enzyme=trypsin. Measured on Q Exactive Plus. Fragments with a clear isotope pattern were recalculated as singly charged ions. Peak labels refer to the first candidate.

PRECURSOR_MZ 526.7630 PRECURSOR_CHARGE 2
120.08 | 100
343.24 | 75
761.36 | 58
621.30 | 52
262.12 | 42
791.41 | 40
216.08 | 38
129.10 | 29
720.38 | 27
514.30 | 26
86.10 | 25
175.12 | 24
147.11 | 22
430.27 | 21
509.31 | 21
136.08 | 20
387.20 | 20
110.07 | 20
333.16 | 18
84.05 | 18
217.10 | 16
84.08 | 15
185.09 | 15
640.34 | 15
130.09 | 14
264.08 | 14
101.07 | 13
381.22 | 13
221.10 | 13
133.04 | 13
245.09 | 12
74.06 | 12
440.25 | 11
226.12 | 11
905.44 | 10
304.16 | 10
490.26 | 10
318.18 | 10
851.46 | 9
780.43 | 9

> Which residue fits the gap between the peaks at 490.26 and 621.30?
For a gap of 131.04, the match is methionine (M), with residue mass 131.04.

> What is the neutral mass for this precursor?
The neutral mass is 1051.511 Da, from (m/z − 1.00728) × 2.

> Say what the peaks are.
147.11: y1 | 490.26: y5 | 621.30: y6 | 720.38: y7 | 791.41: y8 | 262.12: b2 | 333.16: b3 | 129.10: y1-H2O | 130.09: y1-NH3 | 387.20: y8-H2O²⁺ | 245.09: b2-NH3 | 84.08: imm K-NH3 | 120.08: imm F

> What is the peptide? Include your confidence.
FNAVMNSAAK (0.99)